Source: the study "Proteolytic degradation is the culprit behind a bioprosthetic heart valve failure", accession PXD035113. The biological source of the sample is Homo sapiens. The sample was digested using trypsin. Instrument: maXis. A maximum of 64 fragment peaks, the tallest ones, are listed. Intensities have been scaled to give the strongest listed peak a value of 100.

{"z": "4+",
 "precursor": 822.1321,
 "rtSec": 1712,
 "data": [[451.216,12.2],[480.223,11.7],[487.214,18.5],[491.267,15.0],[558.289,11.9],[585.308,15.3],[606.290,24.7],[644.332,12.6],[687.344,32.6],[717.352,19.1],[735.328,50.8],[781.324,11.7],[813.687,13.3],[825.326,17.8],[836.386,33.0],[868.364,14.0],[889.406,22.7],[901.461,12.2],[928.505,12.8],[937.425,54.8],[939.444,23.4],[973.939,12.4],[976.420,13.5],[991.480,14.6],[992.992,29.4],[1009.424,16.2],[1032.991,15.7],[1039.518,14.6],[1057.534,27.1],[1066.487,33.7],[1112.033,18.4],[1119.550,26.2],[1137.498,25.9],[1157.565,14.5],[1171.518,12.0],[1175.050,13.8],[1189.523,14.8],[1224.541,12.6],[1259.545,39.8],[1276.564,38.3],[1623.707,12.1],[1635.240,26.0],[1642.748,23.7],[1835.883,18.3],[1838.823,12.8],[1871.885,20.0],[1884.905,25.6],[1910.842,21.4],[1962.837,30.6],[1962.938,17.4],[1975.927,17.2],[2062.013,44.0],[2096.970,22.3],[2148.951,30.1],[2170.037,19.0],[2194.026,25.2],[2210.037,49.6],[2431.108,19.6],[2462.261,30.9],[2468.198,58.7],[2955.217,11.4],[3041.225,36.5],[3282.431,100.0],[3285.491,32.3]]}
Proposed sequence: LK(cam)C(cam)DEWSVNSVGKIEC(cam)VSAETTEDC(cam)IAK, probability 0.10 / (cam)-LKC(cam)DEWSVNSVGKIEC(cam)VSAETTEDC(cam)IAK, probability 0.10 / LKC(cam)DE(cam)WSVNSVGKIEC(cam)VSAETTEDC(cam)IAK, probability 0.10 / LKC(cam)D(cam)EWSVNSVGKIEC(cam)VSAETTEDC(cam)IAK, probability 0.05
Precursor neutral mass: 3284.499 Da
Peak assignments under the best match:
491.267 y4
606.290 y5
735.328 y6
836.386 y7
937.425 y8
1066.487 y9
1137.498 y10
1224.541 y11
2096.970 y19
976.420 b7
1189.523 b9
1276.564 b10
1962.938 b16
2062.013 b17
1175.050 b20^2
1835.883 y16-H2O
2194.026 y20-NH3
1171.518 b9-H2O
1259.545 b10-NH3
3285.491 precursor